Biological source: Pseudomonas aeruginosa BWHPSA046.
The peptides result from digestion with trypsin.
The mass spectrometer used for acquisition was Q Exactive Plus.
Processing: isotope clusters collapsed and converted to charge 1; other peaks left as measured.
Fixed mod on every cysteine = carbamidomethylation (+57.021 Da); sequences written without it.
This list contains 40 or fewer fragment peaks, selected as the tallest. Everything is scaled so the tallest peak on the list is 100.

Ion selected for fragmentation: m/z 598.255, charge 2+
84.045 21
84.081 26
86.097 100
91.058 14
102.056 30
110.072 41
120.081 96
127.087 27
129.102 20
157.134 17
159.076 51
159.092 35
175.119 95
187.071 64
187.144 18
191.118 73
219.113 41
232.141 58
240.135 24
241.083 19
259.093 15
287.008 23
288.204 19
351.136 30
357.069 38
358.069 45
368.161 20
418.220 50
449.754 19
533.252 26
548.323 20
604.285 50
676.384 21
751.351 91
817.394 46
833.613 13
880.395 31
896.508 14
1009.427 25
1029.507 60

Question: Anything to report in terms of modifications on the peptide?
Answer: No modifications to list.

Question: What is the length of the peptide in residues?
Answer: The peptide is 10 residues long.

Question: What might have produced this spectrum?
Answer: {"GEEEFADGWR": 0.99}

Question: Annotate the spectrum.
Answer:
| m/z | ion |
|---|---|
| 120.081 | F immonium |
| 175.119 | y1 |
| 751.351 | y6 |
| 191.118 | internal FA-CO |
| 187.071 | b2 |
| 159.076 | a2 |
| 604.285 | y5 |
| 418.220 | y3 |
| 219.113 | internal FA |
| 159.092 | W immonium |
| 880.395 | y7 |
| 102.056 | E immonium |
| 533.252 | y4 |
| 1009.427 | y8 |
| 84.045 | E-H2O immonium |
| 241.083 | internal EE-H2O |
| 259.093 | internal EE |